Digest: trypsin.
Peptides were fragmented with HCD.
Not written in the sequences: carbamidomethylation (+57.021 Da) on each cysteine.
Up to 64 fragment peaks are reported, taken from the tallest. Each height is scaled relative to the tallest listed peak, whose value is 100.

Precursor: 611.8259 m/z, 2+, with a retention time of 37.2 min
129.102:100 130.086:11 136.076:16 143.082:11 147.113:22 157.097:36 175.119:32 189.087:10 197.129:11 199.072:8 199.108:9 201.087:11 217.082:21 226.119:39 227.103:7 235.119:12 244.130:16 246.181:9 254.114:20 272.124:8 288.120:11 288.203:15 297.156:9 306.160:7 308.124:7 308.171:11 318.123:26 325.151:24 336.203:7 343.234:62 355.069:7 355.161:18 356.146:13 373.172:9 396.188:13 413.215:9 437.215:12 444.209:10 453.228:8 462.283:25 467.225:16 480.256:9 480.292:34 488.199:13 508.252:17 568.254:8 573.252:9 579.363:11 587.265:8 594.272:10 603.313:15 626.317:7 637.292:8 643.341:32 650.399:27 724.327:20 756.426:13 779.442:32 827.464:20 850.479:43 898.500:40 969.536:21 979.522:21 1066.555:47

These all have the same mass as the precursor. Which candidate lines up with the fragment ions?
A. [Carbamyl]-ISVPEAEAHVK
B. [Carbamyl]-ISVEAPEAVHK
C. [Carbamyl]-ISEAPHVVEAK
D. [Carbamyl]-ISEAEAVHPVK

D: [Carbamyl]-ISEAEAVHPVK.

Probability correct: 0.99
Peak identities: 129.102 (a1) | 130.086 (y1-NH3) | 147.113 (y1) | 157.097 (b1) | 189.087 (SE-CO internal) | 197.129 (PV internal) | 199.072 (SE-H2O internal) | 201.087 (EA internal) | 217.082 (SE internal) | 226.119 (b2-H2O) | 235.119 (HP internal) | 244.130 (b2) | 246.181 (y2) | 254.114 (AEA-H2O internal) | 272.124 (AEA internal) | 288.120 (SEA internal) | 308.171 (AVH internal) | 343.234 (y3) | 355.161 (b3-H2O) | 373.172 (b3) | 437.215 (EAVH internal) | 444.209 (b4) | 462.283 (y4-H2O) | 480.292 (y4) | 573.252 (b5) | 579.363 (y5) | 603.313 (p-NH3 2+) | 650.399 (y6) | 779.442 (y7) | 850.479 (y8) | 979.522 (y9) | 1066.555 (y10)